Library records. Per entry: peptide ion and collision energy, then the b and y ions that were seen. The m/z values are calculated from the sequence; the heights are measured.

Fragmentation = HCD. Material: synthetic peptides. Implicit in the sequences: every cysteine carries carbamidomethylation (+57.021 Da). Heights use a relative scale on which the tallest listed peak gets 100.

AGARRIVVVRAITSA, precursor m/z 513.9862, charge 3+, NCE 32
129.066; 10 [b2] / 177.087; 100 [y2] / 256.656; 76 [b5^2] / 278.135; 19 [y3] / 313.198; 10 [b6^2] / 362.732; 10 [b7^2] / 461.801; 5 [b9^2] / 592.877; 5 [y11^2] / 618.357; 10 [y6] / 631.912; 5 [b12^2] /
717.425; 81 [y7] / 816.494; 24 [y8] / 915.562; 14 [y9] / 1028.646; 14 [y10]

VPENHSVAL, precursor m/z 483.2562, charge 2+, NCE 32
132.102; 68 [y1] / 197.128; 9 [b2] / 203.139; 76 [y2] / 289.140; 6 [b5^2] / 326.171; 3 [b3] / 332.656; 83 [b6^2] / 382.190; 10 [b7^2] / 417.709; 7 [b8^2] / 433.722; 100 [y8^2] / 526.298; 6 [y5] /
577.273; 10 [b5] / 640.341; 8 [y6] / 664.305; 74 [b6] / 763.373; 18 [b7] / 769.384; 14 [y7] / 834.410; 12 [b8] / 866.437; 53 [y8]

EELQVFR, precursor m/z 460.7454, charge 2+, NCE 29
175.119; 48 [y1] / 259.092; 27 [b2] / 275.161; 3 [y4^2] / 322.187; 71 [y2] / 331.703; 4 [y5^2] / 421.256; 100 [y3] / 549.314; 89 [y4] / 662.398; 68 [y5]

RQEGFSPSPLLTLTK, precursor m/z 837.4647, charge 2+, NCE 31
147.113; 34 [y1] / 248.160; 81 [y2] / 285.167; 5 [b2] / 361.245; 35 [y3] / 401.696; 2 [b7^2] / 414.210; 18 [b3] / 445.212; 12 [b8^2] / 462.292; 45 [y4] / 471.231; 4 [b4] / 493.738; 42 [b9^2] /
550.280; 44 [b10^2] / 575.376; 17 [y5] / 606.822; 24 [b11^2] / 618.299; 22 [b5] / 657.346; 40 [b12^2] / 688.460; 2 [y6] / 705.331; 47 [b6] / 713.888; 3 [b13^2] / 764.412; 12 [b14^2] / 785.513; 15 [y7] /
802.384; 2 [b7] / 889.416; 100 [b8] / 969.598; 7 [y9] / 986.469; 2 [b9] / 1099.553; 75 [b10] / 1212.637; 43 [b11] / 1260.720; 5 [y12] / 1313.685; 33 [b12] / 1389.762; 2 [y13] / 1426.769; 27 [b13] /
1517.821; 2 [y14] / 1527.817; 12 [b14]

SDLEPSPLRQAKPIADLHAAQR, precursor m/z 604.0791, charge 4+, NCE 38
175.119; 36 [y1] / 203.066; 56 [b2] / 291.659; 50 [y5^2] / 303.178; 6 [y2] / 316.150; 52 [b3] / 348.201; 25 [y6^2] / 374.215; 28 [y3] / 405.714; 4 [y7^2] / 407.235; 8 [y11^3] / 441.233; 18 [y8^2] /
445.193; 7 [b4] / 445.252; 100 [y4] / 497.775; 7 [y9^2] / 546.301; 56 [y10^2] / 582.311; 88 [y5] / 595.680; 20 [y16^3] / 624.690; 14 [y17^3] / 657.041; 75 [y18^3] / 695.395; 76 [y6] / 700.055; 7 [y19^3] /
810.422; 48 [y7] / 844.489; 4 [y15^2] / 881.459; 89 [y8] / 893.016; 36 [y16^2] / 936.532; 23 [y17^2] / 985.058; 16 [y18^2] / 994.543; 25 [y9] / 1091.596; 57 [y10] / 1219.691; 4 [y11] / 1418.786; 3 [y13]

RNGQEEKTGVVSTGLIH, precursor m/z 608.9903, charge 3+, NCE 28
156.077; 100 [y1] / 269.161; 16 [y2] / 421.709; 5 [b7^2] / 439.266; 5 [y4] / 456.231; 7 [b4] / 472.233; 19 [b8^2] / 500.744; 14 [b9^2] / 540.314; 7 [y5] / 550.278; 14 [b10^2] / 556.327; 5 [y11^2] /
585.274; 19 [b5] / 599.812; 12 [b11^2] / 620.848; 5 [y12^2] / 627.346; 26 [y6] / 685.370; 2 [y13^2] / 714.317; 35 [b6] / 722.363; 9 [b14^2] / 726.414; 26 [y7] / 778.905; 19 [b15^2] / 835.447; 14 [b16^2] /
842.411; 19 [b7] / 882.504; 14 [y9] / 983.552; 9 [y10]